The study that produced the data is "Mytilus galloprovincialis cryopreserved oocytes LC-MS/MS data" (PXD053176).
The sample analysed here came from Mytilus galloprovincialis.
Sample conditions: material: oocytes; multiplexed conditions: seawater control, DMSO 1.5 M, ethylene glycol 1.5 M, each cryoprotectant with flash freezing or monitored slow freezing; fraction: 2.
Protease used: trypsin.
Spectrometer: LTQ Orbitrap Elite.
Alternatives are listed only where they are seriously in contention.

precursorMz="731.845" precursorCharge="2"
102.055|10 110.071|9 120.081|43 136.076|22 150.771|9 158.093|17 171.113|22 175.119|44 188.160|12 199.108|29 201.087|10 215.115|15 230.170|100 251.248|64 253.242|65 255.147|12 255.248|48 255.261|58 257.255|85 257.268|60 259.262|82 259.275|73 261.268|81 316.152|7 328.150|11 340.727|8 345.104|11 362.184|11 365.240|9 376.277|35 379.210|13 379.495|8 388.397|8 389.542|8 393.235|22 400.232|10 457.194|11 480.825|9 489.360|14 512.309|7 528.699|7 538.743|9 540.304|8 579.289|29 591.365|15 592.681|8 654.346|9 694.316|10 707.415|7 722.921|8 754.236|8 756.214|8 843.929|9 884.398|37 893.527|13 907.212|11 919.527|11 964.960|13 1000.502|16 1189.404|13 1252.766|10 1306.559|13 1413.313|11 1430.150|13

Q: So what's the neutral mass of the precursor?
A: Neutral mass: 1461.675 Da; formula: (m/z − 1.00728) × 2.

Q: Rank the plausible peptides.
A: [TMT6plex]-YFNDDAEFGR
Match confidence: secure, 99%

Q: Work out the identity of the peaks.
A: 102.06 -> immonium E; 120.08 -> immonium F; 136.08 -> immonium Y; 158.09 -> y1-NH3; 175.12 -> y1; 215.12 -> y2-NH3; 230.17 -> cleaved tag; 345.10 -> internal NDD; 362.18 -> y3-NH3; 365.24 -> a1; 379.21 -> y3; 393.24 -> b1; 512.31 -> a2; 540.30 -> b2; 579.29 -> y5; 654.35 -> b3; 694.32 -> y6; 884.40 -> b5

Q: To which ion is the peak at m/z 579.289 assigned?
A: m/z 579.289 is y5: the last 5 residues (AEFGR), charge 1+.

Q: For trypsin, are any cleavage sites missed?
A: Missed sites: 0.